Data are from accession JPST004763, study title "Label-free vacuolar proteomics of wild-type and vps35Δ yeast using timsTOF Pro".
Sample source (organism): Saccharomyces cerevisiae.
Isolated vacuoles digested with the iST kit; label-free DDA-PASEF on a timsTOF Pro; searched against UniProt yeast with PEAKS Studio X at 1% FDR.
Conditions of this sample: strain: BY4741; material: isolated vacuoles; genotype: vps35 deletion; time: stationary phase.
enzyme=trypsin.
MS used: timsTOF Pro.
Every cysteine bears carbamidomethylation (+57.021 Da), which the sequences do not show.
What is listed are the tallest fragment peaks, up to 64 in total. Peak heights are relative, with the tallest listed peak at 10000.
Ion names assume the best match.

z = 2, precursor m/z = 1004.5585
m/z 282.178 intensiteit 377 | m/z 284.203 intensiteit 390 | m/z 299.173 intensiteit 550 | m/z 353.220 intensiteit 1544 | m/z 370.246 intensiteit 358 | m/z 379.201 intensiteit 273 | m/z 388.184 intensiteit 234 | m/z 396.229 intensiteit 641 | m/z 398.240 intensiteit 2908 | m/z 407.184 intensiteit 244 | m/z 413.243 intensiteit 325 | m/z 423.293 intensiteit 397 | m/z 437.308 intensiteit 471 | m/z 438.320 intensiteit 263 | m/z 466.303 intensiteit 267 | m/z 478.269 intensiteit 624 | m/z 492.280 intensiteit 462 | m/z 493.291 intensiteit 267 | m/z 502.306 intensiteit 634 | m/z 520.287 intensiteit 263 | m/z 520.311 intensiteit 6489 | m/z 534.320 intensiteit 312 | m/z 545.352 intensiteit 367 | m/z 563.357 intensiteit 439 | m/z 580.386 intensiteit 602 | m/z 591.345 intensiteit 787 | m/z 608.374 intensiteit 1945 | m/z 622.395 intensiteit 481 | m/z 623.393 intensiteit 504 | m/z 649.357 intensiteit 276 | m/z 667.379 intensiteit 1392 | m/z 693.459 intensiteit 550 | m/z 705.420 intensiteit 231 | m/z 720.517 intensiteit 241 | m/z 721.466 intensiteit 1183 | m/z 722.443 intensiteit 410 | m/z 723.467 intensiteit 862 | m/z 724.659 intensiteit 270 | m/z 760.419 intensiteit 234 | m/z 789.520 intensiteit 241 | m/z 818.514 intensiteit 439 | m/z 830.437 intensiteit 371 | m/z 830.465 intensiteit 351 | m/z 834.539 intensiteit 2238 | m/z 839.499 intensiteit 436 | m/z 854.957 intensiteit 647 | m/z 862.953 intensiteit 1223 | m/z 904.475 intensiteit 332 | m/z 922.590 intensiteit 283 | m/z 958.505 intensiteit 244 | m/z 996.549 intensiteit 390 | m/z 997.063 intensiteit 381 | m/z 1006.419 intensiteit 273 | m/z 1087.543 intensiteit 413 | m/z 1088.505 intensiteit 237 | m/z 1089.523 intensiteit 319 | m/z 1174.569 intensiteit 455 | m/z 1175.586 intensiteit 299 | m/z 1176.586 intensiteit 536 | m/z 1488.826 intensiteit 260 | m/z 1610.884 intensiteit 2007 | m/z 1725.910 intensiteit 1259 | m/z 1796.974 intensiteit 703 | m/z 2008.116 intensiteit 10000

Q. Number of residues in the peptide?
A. A total of 17 residues.

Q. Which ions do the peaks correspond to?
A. [(299.173, "int IAN"), (370.246, "a4"), (398.240, "b4"), (437.308, "int PLLL"), (478.269, "b5-NH3"), (520.311, "y4"), (591.345, "b6-NH3"), (608.374, "b6"), (667.379, "y5"), (693.459, "a7"), (721.466, "b7"), (830.437, "y6"), (834.539, "b8"), (862.953, "y14^2+"), (958.505, "y7"), (1087.543, "y8"), (1174.569, "y9"), (1488.826, "b13"), (1610.884, "y13"), (2008.116, "precursor")]

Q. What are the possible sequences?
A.
1. VIANPLLLSEQYFPYLK [99%]

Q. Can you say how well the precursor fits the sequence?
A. m/z calculated: 1004.5613. Resulting error: -2.8 ppm.

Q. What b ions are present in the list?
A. b4, b6, b7, b8 and b13.

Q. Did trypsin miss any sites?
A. No missed cleavages.